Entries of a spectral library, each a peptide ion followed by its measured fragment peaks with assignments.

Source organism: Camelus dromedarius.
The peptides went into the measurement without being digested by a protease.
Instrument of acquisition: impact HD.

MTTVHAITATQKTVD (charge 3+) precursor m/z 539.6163
321.158:152 = b6^2
338.182:96 = internal TVH
346.187:127 = y6^2
363.701:159
409.220:113 = internal TVHA
411.219:72
419.219:105 = b8-18^2
423.223:107 = y8-18^2
428.232:189
462.254:352 = y4
469.228:163
470.694:111
486.256:271
494.272:102
510.268:249
522.301:164
528.259:97
530.290:126
536.307:313
536.770:999
542.277:80 = a5
543.387:408
551.316:98
553.798:91
567.799:608
570.270:165 = b5
573.292:154 = y5-17
576.823:71
590.314:380 = y5
592.818:90 = y11^2
605.326:124
613.318:78 = a6
623.345:274
633.333:73 = b12-18^2
638.348:164
641.308:526 = b6
663.324:130
677.394:209
682.258:77
688.874:200
691.364:713 = y6
692.873:185 = b13^2
724.391:580
730.405:91
734.397:108 = y14-18^2
743.397:208 = y14^2
754.391:290 = b7
762.401:372 = y7
811.299:76
837.430:108 = b8-18
843.397:72
855.445:120 = b8
863.450:418 = y8
877.458:244
886.544:151
908.465:72 = b9-18
926.477:82 = b9
944.442:96
976.534:103 = y9
1035.584:98
1115.646:271
1316.728:155
1334.748:83
1344.724:495
Confidence: 99%

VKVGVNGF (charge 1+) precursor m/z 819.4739
295.167:90
297.156:101
298.142:156
299.168:233
309.231:79
312.152:193
313.188:390
319.142:81 = y3-18
320.127:141
325.186:115
327.161:290
327.238:339 = b3
332.103:88
337.149:647 = y3
353.182:192
355.162:171
355.236:117
357.179:94
366.170:121
369.260:157
370.212:382
375.224:107
382.205:120
384.186:73
384.260:703 = b4
390.213:214
398.203:84
409.233:163
410.205:224
412.255:830
416.212:120
418.225:175
426.258:101
427.179:143
436.220:282 = y4
446.232:159
455.334:501 = a5
466.305:75 = b5-17
470.266:105
475.219:452
481.276:156
483.328:609 = b5
485.249:146
487.270:113
493.241:391 = y5
509.271:177
526.245:187
538.309:82
543.257:89
545.328:145
552.354:83
573.290:167
575.288:357 = y6-17
580.345:76 = b6-17
582.294:150
592.310:999 = y6
597.371:341 = b6
637.371:109 = b7-17
654.388:137 = b7
710.379:201
720.400:281 = y7
767.413:191
801.449:91 = parent-18
802.448:253 = parent-17
Confidence: 99%